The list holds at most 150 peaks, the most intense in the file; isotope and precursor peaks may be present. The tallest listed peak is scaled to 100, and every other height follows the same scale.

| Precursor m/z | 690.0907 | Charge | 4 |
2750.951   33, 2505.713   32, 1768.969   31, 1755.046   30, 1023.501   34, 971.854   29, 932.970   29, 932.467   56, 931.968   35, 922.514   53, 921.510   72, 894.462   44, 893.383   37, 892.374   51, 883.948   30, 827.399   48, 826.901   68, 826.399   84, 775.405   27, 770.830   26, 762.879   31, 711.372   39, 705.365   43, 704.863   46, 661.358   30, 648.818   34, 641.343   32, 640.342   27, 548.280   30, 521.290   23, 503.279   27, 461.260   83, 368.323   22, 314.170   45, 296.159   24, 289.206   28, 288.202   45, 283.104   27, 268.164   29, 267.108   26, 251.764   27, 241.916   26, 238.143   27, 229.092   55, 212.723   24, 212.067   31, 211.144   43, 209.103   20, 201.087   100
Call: EALVNNAEEFGDRDYLPIAHELNK
Confidence: 90%
Other contenders: none found
PTMs: none; Chemical formula: C121H185N33O41; Monoisotopic mass: 2756.3406 Da; Mass error: -2.5 ppm; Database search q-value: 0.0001; Protein match: Uncharacterized protein (LOC115574503, A0A671X3S2); Residues: 100-123; Organism: Sparus aurata
Fragment annotation: 201.087 b2, 461.260 y8^2, 921.510 y8, 922.514 y8 isotope, 314.170 b3, 894.462 y15^2, 711.372 y6, 1023.501 y17^2, 548.280 int RDYL, 503.279 y4, 640.342 y5, 296.159 b3-H2O

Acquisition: Sampled organism(s): Sparus aurata. Experimental condition: material: liver; trial: overcrowding; time: 54 days. Digestion protease: trypsin. The instrument in this experiment was Q Exactive.